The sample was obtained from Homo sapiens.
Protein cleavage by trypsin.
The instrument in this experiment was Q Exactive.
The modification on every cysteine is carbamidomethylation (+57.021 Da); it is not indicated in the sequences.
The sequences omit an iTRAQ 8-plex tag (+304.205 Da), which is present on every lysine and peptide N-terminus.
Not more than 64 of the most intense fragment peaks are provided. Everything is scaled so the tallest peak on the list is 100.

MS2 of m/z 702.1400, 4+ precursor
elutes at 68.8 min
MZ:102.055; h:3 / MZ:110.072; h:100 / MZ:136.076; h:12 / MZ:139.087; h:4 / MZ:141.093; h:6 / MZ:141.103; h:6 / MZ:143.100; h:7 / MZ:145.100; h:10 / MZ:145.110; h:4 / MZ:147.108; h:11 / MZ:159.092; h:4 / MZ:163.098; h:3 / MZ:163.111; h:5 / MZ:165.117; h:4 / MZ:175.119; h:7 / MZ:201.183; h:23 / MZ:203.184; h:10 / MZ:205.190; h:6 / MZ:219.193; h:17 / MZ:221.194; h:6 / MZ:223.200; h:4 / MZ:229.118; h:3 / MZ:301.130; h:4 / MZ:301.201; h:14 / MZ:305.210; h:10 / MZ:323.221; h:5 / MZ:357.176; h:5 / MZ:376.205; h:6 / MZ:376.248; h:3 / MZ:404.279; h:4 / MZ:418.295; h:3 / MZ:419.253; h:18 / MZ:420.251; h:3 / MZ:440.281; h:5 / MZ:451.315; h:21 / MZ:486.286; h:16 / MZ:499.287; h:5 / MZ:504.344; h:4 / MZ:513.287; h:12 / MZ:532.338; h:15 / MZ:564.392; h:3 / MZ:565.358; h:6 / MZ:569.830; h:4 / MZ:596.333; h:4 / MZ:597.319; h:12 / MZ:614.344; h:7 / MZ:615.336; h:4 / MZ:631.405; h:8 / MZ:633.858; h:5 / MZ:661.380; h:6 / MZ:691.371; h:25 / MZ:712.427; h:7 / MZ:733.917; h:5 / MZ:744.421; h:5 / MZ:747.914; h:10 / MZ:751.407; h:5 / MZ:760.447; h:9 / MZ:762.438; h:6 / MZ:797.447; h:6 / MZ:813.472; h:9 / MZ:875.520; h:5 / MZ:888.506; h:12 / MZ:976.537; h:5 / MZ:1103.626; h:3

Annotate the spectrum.
  451.315 y1 +K
  565.358 y2 +N
  712.427 y3 +F
  813.472 y4 +T
  976.537 y5 +Y
  419.253 b1 +N
  532.338 b2 +L
  631.405 b3 +V
  760.447 b4 +E
  888.506 b5 +Q
  513.287 b6^2+ +H
  569.830 b7^2+ +I
  633.858 b8^2+ +Q
  691.371 b9^2+ +D
  747.914 b10^2+ +I
  797.447 b11^2+ +V
  504.344 a2
  229.118 internal VE
  301.130 internal HY
  357.176 internal VEQ
  102.055 imm E
  110.072 imm H
  136.076 imm Y
  305.210 tag ion

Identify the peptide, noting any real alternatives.
NLVEQHIQDIVVHYTFNK
Confidence in the match: 0.99